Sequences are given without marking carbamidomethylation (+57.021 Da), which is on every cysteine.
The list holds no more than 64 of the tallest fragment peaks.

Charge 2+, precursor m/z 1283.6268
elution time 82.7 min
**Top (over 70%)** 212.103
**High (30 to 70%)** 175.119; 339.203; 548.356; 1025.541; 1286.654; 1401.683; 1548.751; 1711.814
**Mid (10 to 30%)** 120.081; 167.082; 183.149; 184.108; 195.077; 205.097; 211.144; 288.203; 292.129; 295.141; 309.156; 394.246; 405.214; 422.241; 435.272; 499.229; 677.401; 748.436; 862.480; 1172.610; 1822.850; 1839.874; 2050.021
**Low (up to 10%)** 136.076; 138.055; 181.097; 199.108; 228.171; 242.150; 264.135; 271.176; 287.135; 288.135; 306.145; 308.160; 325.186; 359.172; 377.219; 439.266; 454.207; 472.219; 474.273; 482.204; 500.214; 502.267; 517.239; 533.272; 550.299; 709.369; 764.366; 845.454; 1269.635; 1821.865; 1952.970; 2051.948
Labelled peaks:
* 175.119 = y_1
* 288.203 = y_2
* 435.272 = y_3
* 548.356 = y_4
* 677.401 = y_5
* 748.436 = y_6
* 862.480 = y_7
* 1025.541 = y_8
* 1172.610 = y_9
* 1286.654 = y_10
* 1401.683 = y_11
* 1548.751 = y_12
* 1711.814 = y_13
* 1839.874 = y_14
* 1952.970 = y_15
* 2050.021 = y_16
* 205.097 = b_2
* 306.145 = b_3
* 517.239 = b_5
* 271.176 = y_2-NH3
* 845.454 = y_7-NH3
* 1269.635 = y_10-NH3
* 1821.865 = y_14-H2O
* 1822.850 = y_14-NH3
* 288.135 = b_3-H2O
* 499.229 = b_5-H2O
* 500.214 = b_5-NH3
* 709.369 = b_7-H2O
* 181.097 = int(TP-H2O)
* 183.149 = int(PL-CO)
* 184.108 = int(PN-CO)
* 199.108 = int(TP)
* 211.144 = int(PL)
* 212.103 = int(PN)
* 242.150 = int(LQ)
* 264.135 = int(QY-CO)
* 292.129 = int(QY)
* 309.156 = int(PNP)
* 325.186 = int(NPL)
* 339.203 = int(PLQ)
* 405.214 = int(LQY)
* 422.241 = int(PNPL)
* 502.267 = int(PLQY)
* 550.299 = int(PNPLQ)
* 764.366 = int(PLQYFD)
* 120.081 = Imm-F
* 136.076 = Imm-Y
Match: FGTPNPLQYFDNFYNAELFLR
How sure: secure
Elemental formula: C123H168N28O33 | Share of listed intensity explained: 87% | Bonds covered: 18 of 20 | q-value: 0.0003 | From protein: SPFH domain-containing protein (TDE_2485, Q73JS5) | Neutral mass: 2565.239 Da

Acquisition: The sample derives from Treponema denticola ATCC 35405. Sample details: strain: ATCC 35405. Proteolysis: trypsin. The fragmentation method was HCD, and the measurements were made on Q Exactive.